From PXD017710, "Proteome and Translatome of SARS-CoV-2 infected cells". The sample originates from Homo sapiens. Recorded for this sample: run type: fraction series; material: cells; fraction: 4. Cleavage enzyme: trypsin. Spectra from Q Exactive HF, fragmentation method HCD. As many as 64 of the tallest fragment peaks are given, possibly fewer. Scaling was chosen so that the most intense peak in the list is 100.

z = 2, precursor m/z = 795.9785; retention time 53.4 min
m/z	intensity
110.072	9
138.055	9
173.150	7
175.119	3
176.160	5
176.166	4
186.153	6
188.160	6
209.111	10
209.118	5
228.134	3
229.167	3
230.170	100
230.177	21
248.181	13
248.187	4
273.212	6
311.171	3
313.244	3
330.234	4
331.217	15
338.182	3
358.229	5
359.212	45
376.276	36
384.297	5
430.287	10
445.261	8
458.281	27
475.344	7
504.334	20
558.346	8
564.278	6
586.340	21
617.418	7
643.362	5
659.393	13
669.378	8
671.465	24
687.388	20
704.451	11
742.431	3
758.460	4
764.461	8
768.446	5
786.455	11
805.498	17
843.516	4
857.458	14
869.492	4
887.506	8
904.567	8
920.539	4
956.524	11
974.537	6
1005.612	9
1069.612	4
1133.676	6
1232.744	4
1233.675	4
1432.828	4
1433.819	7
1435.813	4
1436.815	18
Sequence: [TMT6plex]-EVQTVTSIQK[TMT6plex]
Certainty: confident
Mods: a TMT 6/10/11-plex tag on the N-terminus and a TMT 6/10/11-plex tag on K10 | Chemical formula: C64[13C]8H125N15[15N]2O22 | Calculated mass: 1589.9394 Da | Mass error: +1.9 ppm | Share of listed intensity explained: 64% | Backbone bonds with an ion: 9 of 9 | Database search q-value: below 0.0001 | Residues the ladder does not order: none
Annotation: 228.134: int VQ; 230.170: whole tag; 331.217: a(1); 359.212: b(1); 376.276: y(1); 430.287: a(2); 458.281: b(2); 504.334: y(2); 558.346: a(3); 586.340: b(3); 617.418: y(3); 659.393: a(4); 669.378: b(4)-H2O; 687.388: b(4); 704.451: y(4); 758.460: a(5); 768.446: b(5)-H2O; 786.455: b(5); 805.498: y(5); 869.492: b(6)-H2O; 887.506: b(6); 904.567: y(6); 956.524: b(7)-H2O; 974.537: b(7); 1005.612: y(7); 1069.612: b(8)-H2O; 1133.676: y(8); 1232.744: y(9)